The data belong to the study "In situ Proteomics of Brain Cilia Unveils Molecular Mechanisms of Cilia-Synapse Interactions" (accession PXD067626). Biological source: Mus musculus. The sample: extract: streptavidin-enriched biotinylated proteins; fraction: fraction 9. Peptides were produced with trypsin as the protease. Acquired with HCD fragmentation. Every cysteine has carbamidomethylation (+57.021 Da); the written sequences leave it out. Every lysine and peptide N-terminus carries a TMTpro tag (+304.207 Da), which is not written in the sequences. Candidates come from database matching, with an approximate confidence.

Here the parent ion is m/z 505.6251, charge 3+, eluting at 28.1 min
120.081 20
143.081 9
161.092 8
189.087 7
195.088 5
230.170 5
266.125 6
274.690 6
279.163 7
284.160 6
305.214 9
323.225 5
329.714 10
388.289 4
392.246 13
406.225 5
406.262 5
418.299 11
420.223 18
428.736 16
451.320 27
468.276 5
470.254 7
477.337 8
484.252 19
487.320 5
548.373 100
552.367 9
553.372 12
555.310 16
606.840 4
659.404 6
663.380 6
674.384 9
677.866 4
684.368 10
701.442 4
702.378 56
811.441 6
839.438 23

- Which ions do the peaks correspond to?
  451.320 = y1; 548.373 = y2; 274.690 = y2++; 468.276 = b1; 555.310 = b2; 702.378 = b3; 839.438 = b4; 420.223 = b4++; 484.252 = b5++; 659.404 = y3-NH3; 684.368 = b3-H2O; 674.384 = a3; 811.441 = a4; 266.125 = int HQ; 120.081 = immonium F; 305.214 = tag ion

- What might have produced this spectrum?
  YSFHQPK
Confidence: 0.99
Runners-up: nothing close